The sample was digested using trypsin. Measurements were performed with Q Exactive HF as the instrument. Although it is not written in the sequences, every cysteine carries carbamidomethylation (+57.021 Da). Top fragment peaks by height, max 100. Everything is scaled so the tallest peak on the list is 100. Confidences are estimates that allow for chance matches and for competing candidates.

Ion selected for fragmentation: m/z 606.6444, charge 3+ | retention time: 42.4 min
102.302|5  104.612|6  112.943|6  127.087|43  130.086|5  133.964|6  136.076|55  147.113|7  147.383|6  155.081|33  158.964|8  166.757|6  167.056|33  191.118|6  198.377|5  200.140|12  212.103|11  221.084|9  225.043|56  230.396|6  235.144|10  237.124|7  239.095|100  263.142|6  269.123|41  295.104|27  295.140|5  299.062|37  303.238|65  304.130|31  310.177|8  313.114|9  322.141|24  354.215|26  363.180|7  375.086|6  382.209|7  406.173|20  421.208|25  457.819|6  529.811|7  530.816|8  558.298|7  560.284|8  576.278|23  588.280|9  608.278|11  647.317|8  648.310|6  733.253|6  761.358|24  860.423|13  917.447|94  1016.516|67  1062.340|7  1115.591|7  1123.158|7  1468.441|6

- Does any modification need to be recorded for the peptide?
  No reportable modification.

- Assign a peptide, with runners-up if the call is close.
  GPNIGTYVVGVNAHEYK
Conf.: 99%
Not ruled out: none

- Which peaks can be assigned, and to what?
  y8 917.45 | y9 1016.52 | imm. Y 136.08 | a2 127.09 | b3 269.12 | b2 155.08 | GTY-H2O internal 304.13 | a4 354.22 | y3-H2O 421.21 | GTY internal 322.14 | y6 761.36 | y4 576.28 | y7 860.42 | PN internal 212.10 | YV-CO internal 235.14 | y5 647.32 | y2 310.18 | b4 382.21 | y10 1115.59 | y10²⁺ 558.30 | y1 147.11 | YV internal 263.14 | y1-NH3 130.09

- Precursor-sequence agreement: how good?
  Referenced to the computed m/z of 606.6442, the error is +0.3 ppm.

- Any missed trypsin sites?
  Missed cleavages: none.

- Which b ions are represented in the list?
  b2, b3 and b4.